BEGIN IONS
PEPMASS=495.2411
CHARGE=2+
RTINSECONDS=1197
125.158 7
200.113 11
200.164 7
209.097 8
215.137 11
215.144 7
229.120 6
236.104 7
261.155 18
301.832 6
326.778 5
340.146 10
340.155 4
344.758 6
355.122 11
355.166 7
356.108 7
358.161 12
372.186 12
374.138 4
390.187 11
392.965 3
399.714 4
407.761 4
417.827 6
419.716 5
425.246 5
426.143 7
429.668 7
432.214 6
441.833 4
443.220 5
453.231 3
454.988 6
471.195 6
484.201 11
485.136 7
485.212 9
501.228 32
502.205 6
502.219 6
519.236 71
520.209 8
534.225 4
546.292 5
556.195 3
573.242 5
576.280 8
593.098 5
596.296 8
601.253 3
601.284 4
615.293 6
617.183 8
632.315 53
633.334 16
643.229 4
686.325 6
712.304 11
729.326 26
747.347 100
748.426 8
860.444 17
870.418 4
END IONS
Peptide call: ELDLEENK (firm)
Mods: none; Molecular formula: C41H68N10O18; Calculated monoisotopic mass: 988.4713 Da; Intensity explained: 53%; Protein's organism: Bos taurus; Order not fixed by the main ion series: N7-K8
Fragment matches:
| m/z | ion |
|---|---|
| 261.155 | y2 |
| 519.236 | y4 |
| 632.315 | y5 |
| 747.347 | y6 |
| 860.444 | y7 |
| 358.161 | b3 |
| 729.326 | b6 |
| 372.186 | y3-H2O |
| 501.228 | y4-H2O |
| 502.219 | y4-NH3 |
| 615.293 | y5-NH3 |
| 340.155 | b3-H2O |
| 453.231 | b4-H2O |
| 215.137 | a2 |

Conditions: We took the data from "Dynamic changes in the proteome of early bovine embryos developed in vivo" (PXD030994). Material from Bos taurus was analysed. The sample was digested using trypsin. The instrument in this experiment was timsTOF Pro.